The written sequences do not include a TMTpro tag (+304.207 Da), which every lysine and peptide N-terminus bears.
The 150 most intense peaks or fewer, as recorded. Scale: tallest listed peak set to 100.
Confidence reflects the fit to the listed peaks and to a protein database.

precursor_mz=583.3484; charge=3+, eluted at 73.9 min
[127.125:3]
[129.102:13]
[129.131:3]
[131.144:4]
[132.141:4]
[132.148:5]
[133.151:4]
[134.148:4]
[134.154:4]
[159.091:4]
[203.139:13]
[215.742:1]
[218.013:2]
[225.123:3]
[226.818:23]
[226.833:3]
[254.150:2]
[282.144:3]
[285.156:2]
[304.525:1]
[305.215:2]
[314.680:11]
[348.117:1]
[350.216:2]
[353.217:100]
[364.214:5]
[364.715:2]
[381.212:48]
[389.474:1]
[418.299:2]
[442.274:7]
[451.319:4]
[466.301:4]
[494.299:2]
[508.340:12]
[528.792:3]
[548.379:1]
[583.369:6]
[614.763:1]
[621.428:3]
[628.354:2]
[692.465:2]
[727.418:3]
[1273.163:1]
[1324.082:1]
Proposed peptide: HWVITDALGK
Conf.: 0.99
Formula: C69[13C]14H132N16[15N]4O20; Precursor mass error: -2.5 ppm; Intensity explained: 28%; Bond coverage: 7 of 9; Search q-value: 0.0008; Organism: Bdellovibrio bacteriovorus; Precursor neutral mass: 1747.023 Da
Fragment annotation:
  508.340 y2
  314.680 b2 2+
  442.274 b1
  132.148 reporter ion
  364.214 b3 2+
  134.148 reporter ion
  451.319 y1
  132.141 reporter ion
  134.154 reporter ion
  159.091 Imm-W
  133.151 reporter ion
  131.144 reporter ion
  129.131 reporter ion
  727.418 b3
  528.792 b6 2+
  127.125 reporter ion
  621.428 y3
  628.354 b2
  305.215 tag ion
  692.465 y4
  364.715 b3 2+ M+1

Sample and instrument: Derived from Bdellovibrio bacteriovorus HD100. Recorded for this sample: strain: HD100 and K-12 MG1655; material: cell pellet; genotype: wild type; medium: Ca/HEPES buffer. The protein sample was treated with trypsin for digestion. Data acquired on Orbitrap Fusion Lumos.